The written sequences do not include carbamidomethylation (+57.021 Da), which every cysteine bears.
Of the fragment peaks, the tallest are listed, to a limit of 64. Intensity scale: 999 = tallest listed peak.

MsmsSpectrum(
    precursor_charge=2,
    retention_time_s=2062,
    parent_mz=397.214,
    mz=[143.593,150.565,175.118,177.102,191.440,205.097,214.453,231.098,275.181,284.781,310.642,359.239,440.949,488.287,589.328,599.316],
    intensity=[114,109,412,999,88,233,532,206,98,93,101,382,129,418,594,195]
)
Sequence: GFTEALR [99%]
Calculated mass: 792.4130 Da | Share of listed intensity explained: 60% | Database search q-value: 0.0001 | Taxon: Mycobacterium tuberculosis | Observed mass: 792.413 Da
What each peak is: [(175.118, "y1+"), (177.102, "a2+"), (205.097, "b2+"), (231.098, "int. TE"), (359.239, "y3+"), (589.328, "y5+")]

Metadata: The material is from Mycobacterium tuberculosis. Cleaved with trypsin. Data acquired on Q Exactive.